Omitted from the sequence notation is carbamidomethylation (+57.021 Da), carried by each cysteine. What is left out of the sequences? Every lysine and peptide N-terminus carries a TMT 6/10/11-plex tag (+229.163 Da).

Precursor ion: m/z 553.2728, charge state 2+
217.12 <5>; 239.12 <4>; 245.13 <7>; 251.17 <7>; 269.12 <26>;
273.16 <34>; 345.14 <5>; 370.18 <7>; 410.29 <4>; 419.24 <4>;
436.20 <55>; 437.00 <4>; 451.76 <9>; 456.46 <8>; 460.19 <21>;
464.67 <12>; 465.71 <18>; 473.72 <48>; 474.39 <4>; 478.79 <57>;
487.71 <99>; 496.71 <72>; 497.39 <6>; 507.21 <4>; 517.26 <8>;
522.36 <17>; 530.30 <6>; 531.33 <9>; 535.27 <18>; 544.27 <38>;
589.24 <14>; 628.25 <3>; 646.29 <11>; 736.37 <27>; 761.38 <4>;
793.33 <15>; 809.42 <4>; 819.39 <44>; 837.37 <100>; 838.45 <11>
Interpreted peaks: 251.17 -> y2-H2O | 269.12 -> y2 | 345.14 -> b1 | 370.18 -> y3 | 460.19 -> b2 | 487.71 -> b6²⁺ | 517.26 -> y4 | 544.27 -> prec-H2O²⁺ | 589.24 -> b3 | 628.25 -> y5-H2O | 646.29 -> y5 | 736.37 -> b4 | 761.38 -> y6 | 809.42 -> a5 | 819.39 -> b5-H2O | 837.37 -> b5 | 838.45 -> b5 isotope
Rank 1: DDEFTHL
Assignment confidence: 0.99
Other candidates: nothing close
Mods: only the fixed ones
Calculated mass: 1104.5290 Da
Explained intensity: 50%
Cleavages seen: 6 of 6
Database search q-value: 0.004
Termini: one end was not made by the enzyme
Order not fixed by the main ion series: none

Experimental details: The analysed material came from Homo sapiens. Conditions of this sample: material: bronchoalveolar lavage fluid supernatant; mixed groups: active TB pretreatment and end of treatment in one TMT set; extract: albumin and IgG depleted, C18 StageTip fractionated peptides; fraction: fraction 1. Digest: trypsin. Acquired on Orbitrap Fusion Lumos with CID. Fragment m/z values are accurate only to about 0.5.